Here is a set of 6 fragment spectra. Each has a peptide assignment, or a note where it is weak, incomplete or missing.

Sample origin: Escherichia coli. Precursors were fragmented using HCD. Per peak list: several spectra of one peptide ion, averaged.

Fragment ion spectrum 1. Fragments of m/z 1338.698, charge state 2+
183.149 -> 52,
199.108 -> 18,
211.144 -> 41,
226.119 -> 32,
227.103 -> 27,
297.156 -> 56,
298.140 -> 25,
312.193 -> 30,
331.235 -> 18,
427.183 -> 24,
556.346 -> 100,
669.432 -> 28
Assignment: PITPEAENAADWVLNSLADLPQAIK (0.60)
Peak annotations: y3 +AIK (331.235); y5 +PQ (556.346); y6 +L (669.432); b2 +PI (211.144); b3 +T (312.193); a2 (183.149); internal TP (199.108); internal PQ (226.119); internal PE (227.103); internal PQA (297.156); internal PEA (298.140); internal PEAE (427.183)

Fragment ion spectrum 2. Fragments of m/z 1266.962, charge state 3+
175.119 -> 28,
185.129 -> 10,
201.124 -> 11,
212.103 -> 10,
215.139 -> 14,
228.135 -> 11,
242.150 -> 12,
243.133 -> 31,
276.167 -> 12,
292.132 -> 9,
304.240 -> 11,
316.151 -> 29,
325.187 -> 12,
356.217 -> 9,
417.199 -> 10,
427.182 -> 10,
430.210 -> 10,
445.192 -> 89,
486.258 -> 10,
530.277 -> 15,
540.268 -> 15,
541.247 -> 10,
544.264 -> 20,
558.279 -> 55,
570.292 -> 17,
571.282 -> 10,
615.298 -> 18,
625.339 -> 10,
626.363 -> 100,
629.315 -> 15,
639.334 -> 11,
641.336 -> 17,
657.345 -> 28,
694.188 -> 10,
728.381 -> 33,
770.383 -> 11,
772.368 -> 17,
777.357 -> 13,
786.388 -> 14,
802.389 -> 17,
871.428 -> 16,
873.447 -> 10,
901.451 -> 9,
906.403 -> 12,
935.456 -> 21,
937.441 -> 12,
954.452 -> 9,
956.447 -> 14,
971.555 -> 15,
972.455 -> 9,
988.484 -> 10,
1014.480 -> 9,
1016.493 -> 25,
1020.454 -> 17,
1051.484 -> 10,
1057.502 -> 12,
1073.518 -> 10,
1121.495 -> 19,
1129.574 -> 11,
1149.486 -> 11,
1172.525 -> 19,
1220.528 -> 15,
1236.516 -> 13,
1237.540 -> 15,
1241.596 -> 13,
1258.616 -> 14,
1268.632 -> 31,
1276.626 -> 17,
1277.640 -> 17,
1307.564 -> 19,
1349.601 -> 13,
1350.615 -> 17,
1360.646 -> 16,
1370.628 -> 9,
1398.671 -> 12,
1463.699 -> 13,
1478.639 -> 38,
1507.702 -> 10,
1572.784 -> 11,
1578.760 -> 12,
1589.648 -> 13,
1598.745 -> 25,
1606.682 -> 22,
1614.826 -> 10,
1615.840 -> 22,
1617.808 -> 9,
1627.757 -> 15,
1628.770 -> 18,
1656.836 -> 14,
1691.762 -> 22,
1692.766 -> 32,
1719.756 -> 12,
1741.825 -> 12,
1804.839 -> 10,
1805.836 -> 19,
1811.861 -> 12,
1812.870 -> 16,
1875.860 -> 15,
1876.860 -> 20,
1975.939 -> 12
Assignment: PLVDDYVVDIPQDTWIEQPWDM[Oxidation]GVVFVPPISGR (0.85)
Modified residues: oxidation on M22
Order not shown by the fragments: P1-D5, Y6-V7, P11-V24, V25-V27, P28-G32
Peak annotations: y1 +R (175.119); y6 (626.363); y9 +VFV (971.555); b5 (540.268); b7 +YV (802.389); b8 +V (901.451); b9 +D (1016.493); b10 +I (1129.574); y17-H2O²⁺ (956.447); a9 (988.484)

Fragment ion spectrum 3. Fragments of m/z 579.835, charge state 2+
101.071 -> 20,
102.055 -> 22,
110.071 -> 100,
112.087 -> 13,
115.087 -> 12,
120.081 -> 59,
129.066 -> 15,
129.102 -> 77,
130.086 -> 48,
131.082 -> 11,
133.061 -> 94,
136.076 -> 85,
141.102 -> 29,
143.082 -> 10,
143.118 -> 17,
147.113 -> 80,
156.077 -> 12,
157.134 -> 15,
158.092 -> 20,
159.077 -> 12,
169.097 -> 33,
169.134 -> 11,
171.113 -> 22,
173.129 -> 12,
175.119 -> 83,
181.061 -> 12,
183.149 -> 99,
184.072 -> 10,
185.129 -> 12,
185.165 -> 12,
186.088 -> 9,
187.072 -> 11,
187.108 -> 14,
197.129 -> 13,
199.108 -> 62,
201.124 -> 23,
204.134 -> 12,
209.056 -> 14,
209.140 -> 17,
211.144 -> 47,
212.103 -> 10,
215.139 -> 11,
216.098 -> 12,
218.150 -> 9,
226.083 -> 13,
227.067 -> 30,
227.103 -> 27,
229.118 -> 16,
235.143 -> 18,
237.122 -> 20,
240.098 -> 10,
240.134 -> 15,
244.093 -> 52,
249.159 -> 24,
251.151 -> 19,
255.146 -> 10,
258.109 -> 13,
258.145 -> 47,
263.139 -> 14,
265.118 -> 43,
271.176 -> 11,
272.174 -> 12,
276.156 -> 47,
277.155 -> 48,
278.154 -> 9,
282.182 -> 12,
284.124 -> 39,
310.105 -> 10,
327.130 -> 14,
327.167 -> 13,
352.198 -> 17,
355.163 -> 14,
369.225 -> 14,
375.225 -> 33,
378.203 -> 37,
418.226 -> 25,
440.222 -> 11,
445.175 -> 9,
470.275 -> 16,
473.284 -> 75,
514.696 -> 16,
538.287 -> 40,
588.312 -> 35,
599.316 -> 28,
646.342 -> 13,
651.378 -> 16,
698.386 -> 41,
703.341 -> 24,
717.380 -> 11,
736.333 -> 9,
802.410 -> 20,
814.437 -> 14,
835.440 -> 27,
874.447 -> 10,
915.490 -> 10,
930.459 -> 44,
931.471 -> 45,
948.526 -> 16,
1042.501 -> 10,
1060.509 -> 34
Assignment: PLLHVETPPR (0.99)
Modified residues: none
Order not shown by the fragments: P1-L2
Peak annotations: y1 +R (175.119); y2 +P (272.174); y3 +P (369.225); y4 +T (470.275); y5 +E (599.316); y6 +V (698.386); y7 +H (835.440); y7²⁺ (418.226); y8 +L (948.526); b2 +PL (211.144); y1-NH3 (158.092); y2-NH3 (255.146); y3-NH3 (352.198); a2 (183.149); E immonium (102.055); H immonium (110.071); R-NH3 immonium (112.087)

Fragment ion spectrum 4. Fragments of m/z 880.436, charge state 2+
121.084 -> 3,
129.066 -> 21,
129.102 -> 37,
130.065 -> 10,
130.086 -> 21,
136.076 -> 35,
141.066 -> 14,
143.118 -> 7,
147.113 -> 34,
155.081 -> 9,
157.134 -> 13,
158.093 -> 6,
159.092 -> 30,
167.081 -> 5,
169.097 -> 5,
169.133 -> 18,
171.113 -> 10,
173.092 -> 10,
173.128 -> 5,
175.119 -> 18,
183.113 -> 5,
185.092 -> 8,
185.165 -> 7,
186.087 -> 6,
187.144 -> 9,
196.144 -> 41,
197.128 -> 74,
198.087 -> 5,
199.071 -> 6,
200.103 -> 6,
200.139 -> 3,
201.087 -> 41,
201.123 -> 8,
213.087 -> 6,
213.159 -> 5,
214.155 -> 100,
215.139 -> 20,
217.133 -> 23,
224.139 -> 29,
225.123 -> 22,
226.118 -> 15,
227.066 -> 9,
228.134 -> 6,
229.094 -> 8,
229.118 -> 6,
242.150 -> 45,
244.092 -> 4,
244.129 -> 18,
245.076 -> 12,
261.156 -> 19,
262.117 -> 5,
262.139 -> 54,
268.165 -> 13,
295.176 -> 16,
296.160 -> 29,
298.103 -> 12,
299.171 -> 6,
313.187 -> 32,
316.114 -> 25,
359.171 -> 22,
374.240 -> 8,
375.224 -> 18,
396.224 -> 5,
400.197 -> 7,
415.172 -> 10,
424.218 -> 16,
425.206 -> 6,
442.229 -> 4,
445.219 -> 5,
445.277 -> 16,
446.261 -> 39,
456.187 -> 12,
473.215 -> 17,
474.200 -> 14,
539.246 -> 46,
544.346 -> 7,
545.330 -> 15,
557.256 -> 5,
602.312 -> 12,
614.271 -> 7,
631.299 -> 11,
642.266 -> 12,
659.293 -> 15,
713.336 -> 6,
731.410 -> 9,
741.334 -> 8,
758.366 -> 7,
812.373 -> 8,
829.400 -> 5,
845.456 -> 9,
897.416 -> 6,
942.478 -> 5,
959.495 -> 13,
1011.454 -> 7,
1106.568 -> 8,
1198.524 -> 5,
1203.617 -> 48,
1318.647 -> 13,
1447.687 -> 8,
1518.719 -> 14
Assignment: QLAEDPFNNWVALN[Deamidated]K (0.99)
Modified residues: deamidation on N14
Order not shown by the fragments: Q1-L2
Peak annotations: y1 +K (147.113); y2 +N[Deamidated] (262.139); y3 +L (375.224); y4 +A (446.261); y5 +V (545.330); y6 +W (731.410); y7 +N (845.456); y8 +N (959.495); y9 +F (1106.568); y10 +P (1203.617); y10²⁺ (602.312); y11 +D (1318.647); y12 +E (1447.687); y13 +A (1518.719); b2 +QL (242.150); b3 +A (313.187); b4 +E (442.229); b5 +D (557.256); y1-H2O (129.102); y1-NH3 (130.086); y2-H2O (244.129); b2-H2O (224.139); b2-NH3 (225.123); b3-H2O (295.176); b3-NH3 (296.160); b4-H2O (424.218); b4-NH3 (425.206); b5-H2O (539.246); b8-H2O (897.416); b9-H2O (1011.454); b10-NH3 (1198.524); a2 (214.155); internal VA-CO (143.118); internal VA (171.113); internal AE-CO (173.092); internal DP-CO (185.092); internal AE (201.087); internal LN[Deamidated]-CO (201.123); internal DP (213.087); internal ED-H2O (227.066); internal NN (229.094); internal LN[Deamidated] (229.118); internal ED (245.076); internal FN (262.117); internal AED-H2O (298.103); internal AED (316.114); internal PFN (359.171); internal NWV (400.197); internal NNW (415.172); internal PFNN (473.215); internal DPFN (474.200); internal PFNNW (659.293); internal PFNNWV (758.366); W immonium (159.092)

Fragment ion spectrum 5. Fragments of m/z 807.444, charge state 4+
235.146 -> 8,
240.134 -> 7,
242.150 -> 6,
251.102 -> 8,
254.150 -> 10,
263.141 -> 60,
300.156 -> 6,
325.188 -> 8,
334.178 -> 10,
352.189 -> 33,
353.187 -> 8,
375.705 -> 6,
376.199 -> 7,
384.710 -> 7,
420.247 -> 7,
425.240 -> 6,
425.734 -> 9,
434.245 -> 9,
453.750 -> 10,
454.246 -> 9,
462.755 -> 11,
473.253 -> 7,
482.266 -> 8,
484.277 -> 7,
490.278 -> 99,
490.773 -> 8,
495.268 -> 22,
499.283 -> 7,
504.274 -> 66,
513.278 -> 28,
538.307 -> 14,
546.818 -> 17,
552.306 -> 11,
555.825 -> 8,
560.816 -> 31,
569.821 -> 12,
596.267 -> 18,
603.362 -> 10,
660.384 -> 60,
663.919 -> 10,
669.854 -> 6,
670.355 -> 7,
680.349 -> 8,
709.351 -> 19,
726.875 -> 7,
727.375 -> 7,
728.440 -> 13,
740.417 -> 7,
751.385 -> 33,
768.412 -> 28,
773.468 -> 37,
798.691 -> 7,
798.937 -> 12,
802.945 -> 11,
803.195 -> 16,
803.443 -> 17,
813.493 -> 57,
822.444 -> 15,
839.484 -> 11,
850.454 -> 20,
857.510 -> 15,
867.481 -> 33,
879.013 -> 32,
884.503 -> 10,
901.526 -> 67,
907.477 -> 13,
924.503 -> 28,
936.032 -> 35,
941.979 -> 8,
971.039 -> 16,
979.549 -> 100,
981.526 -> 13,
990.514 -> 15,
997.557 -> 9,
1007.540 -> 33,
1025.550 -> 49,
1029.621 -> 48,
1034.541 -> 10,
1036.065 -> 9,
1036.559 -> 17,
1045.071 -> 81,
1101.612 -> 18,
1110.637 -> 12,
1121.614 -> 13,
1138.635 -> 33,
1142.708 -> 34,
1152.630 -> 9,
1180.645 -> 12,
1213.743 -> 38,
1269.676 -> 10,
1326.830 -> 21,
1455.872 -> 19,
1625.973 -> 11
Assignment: QGQLRGGAVGTLMSNMGLELALKQLGIPFAR (0.99)
Modified residues: none
Order not shown by the fragments: Q1-A8, G17-L18, P28-R31
Peak annotations: y4 (490.278); y5 +I (603.362); y6 +G (660.384); y7 +L (773.468); y8 +Q (901.526); y9 +K (1029.621); y10 +L (1142.708); y11 +A (1213.743); y12 +L (1326.830); y12²⁺ (663.919); y13 +E (1455.872); y13²⁺ (728.440); y15 +GL (1625.973); y15²⁺ (813.493); y16²⁺ +M (879.013); y17²⁺ +N (936.032); y18²⁺ +S (979.549); y19²⁺ +M (1045.071); y20²⁺ +L (1101.612); y22²⁺ +GT (1180.645); b8 (768.412); b8²⁺ (384.710); b9 +V (867.481); b9²⁺ (434.245); b10 +G (924.503); b10²⁺ (462.755); b11 +T (1025.550); b11²⁺ (513.278); b12 +L (1138.635); b12²⁺ (569.821); b13 +M (1269.676); y3-NH3 (376.199); y4-NH3 (473.253); y8-NH3 (884.503); y18-NH3²⁺ (971.039); y19-H2O²⁺ (1036.065); y19-NH3²⁺ (1036.559); b7-NH3 (680.349); b8-NH3 (751.385); b8-H2O²⁺ (375.705); b9-NH3 (850.454); b9-H2O²⁺ (425.240); b9-NH3²⁺ (425.734); b10-NH3 (907.477); b10-H2O²⁺ (453.750); b10-NH3²⁺ (454.246); b11-H2O²⁺ (504.274); b12-NH3 (1121.614); b12-H2O²⁺ (560.816); b14-H2O²⁺ (669.854); b15-H2O²⁺ (726.875); a8 (740.417); a9 (839.484); a11 (997.557); a12 (1110.637); prec-H2O⁴⁺ (802.945); prec-NH3⁴⁺ (803.195); internal QL (242.150); internal GLE (300.156); b14-H2O²⁺+i (670.355); b15-H2O²⁺+i (727.375); prec-NH3⁴⁺+i (803.443)

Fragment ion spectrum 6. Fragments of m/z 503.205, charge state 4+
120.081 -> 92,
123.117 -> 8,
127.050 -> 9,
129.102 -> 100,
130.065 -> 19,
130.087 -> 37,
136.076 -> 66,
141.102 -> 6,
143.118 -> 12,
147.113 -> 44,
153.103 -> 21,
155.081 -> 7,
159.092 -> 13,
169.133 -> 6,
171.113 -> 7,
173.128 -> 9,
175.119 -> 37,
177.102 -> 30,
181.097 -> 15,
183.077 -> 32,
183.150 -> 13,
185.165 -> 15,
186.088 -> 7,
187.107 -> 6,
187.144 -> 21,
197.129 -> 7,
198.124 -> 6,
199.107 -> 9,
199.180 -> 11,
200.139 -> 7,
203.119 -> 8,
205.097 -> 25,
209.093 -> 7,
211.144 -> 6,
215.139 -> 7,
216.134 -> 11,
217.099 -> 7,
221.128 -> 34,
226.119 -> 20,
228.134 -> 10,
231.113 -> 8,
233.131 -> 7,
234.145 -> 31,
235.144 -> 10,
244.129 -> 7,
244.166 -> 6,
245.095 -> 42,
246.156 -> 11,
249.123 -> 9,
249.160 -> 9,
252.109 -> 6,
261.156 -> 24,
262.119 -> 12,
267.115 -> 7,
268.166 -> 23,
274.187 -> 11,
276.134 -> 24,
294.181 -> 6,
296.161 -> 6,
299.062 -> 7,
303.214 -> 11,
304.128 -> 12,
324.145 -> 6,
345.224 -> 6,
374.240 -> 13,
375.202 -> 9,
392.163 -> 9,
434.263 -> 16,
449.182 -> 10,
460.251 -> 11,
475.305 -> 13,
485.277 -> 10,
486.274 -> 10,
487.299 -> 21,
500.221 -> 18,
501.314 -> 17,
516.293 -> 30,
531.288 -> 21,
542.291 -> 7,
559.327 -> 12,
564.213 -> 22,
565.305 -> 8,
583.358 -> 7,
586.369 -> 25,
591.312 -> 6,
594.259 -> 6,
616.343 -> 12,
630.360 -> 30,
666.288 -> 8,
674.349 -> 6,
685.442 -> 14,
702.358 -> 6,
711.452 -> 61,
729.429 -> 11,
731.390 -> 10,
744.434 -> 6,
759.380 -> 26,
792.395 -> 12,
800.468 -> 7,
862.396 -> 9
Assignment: PM[Oxidation]FGDN[Deamidated]GSGMHC[Carbamidomethyl]HMSLSK (0.99)
Modified residues: oxidation on M2, deamidation on N6 and carbamidomethylation on C12
Order not shown by the fragments: P1-M2, G7-S8, G9-M10, S15-L16
Peak annotations: y1 +K (147.113); y2 +S (234.145); y4 +SL (434.263); y5 +M (565.305); y6 +H (702.358); y7 +C[Carbamidomethyl] (862.396); y8²⁺ +H (500.221); y10²⁺ +GM (594.259); y12²⁺ +GS (666.288); b2 +PM[Oxidation] (245.095); b3 +F (392.163); b4 +G (449.182); b5 +D (564.213); y1-H2O (129.102); y1-NH3 (130.087); y2-H2O (216.134); b2-CH4SO (181.097); a2 (217.099); F immonium (120.081); y2+i (235.144)